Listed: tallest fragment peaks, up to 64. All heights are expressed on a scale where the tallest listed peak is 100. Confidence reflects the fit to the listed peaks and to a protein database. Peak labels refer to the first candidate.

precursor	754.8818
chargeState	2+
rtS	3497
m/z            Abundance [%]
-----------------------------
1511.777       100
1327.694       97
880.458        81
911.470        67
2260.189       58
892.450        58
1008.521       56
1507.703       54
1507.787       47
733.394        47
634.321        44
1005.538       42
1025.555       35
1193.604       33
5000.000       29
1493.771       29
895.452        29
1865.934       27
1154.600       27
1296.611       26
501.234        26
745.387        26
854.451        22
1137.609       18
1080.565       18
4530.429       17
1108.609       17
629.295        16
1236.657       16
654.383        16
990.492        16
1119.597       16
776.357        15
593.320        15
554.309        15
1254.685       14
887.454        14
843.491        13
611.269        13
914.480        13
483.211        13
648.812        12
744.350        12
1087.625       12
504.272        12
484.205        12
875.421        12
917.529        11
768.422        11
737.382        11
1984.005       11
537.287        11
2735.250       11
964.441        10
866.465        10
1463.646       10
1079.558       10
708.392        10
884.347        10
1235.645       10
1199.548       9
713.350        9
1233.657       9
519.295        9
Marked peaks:
483.211	b5-H2O+
484.205	b5-NH3+
501.234	b5+
519.295	y4+
611.269	b6-H2O+
629.295	b6+
634.321	y5+
733.394	y6+
776.357	b7+
875.421	b8+
880.458	y7+
990.492	y8-H2O+
1008.521	y8+
1079.558	y9+
1193.604	y10+
Possible sequences:
1. TDVNAQFVDLC(+57.02)VK	0.99
Calculated mass: 1507.7341 Da; Precursor error: +9.9 ppm; Intensity explained: 25%; Protein match: Sec16 Sec23-binding domain-containing protein (XAT740_LOCUS49389, A0A816BW02); Order taken from the database: T1-V3, L10-K13

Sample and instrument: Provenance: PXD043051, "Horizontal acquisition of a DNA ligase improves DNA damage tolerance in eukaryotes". The biological source of the sample is Adineta vaga. Recorded for this sample: material: whole animal soluble protein extract. Protease for the digest: trypsin. Spectrometer: timsTOF Pro.